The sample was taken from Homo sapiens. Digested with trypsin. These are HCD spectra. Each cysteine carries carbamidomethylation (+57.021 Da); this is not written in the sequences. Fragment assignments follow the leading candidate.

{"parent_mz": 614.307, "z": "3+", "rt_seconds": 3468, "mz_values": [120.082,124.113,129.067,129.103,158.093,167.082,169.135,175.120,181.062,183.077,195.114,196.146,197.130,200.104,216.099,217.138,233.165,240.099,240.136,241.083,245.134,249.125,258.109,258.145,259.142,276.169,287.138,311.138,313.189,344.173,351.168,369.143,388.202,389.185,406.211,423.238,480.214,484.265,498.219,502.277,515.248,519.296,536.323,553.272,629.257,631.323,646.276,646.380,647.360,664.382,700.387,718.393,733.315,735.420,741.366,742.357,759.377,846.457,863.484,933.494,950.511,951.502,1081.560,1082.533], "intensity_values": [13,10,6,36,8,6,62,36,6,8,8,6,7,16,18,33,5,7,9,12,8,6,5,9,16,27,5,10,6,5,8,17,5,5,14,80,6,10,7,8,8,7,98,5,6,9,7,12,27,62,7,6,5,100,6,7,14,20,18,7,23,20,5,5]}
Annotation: 175.12 -> y1 | 276.17 -> y2 | 423.24 -> y3 | 536.32 -> y4 | 664.38 -> y5 | 735.42 -> y6 | 863.48 -> y7 | 950.51 -> y8 | 1081.56 -> y9 | 245.13 -> b2 | 502.28 -> b4 | 759.38 -> b6 | 158.09 -> y1-NH3 | 259.14 -> y2-NH3 | 406.21 -> y3-NH3 | 519.30 -> y4-NH3 | 647.36 -> y5-NH3 | 718.39 -> y6-NH3 | 846.46 -> y7-NH3 | 933.49 -> y8-NH3 | 484.27 -> b4-H2O | 741.37 -> b6-H2O | 742.36 -> b6-NH3 | 217.14 -> a2 | 200.10 -> internal-QA | 216.10 -> internal-SQ | 240.10 -> internal-EQ-H2O | 240.14 -> internal-KE-H2O | 249.13 -> internal-FT | 258.11 -> internal-EQ | 258.15 -> internal-KE | 287.14 -> internal-SQA | 313.19 -> internal-AQL | 389.19 -> internal-MKE | 515.25 -> internal-KEEQ | 120.08 -> immonium F
Peptide: LMKEEQMSQAQLFTR with an M+1 precursor (confidence 70%) / LMKEEQMSQ[+0.9840]AQLFTR (confidence 15%) / LMKEEQ[+0.9840]MSQAQLFTR (confidence 5%)
Organism: Homo sapiens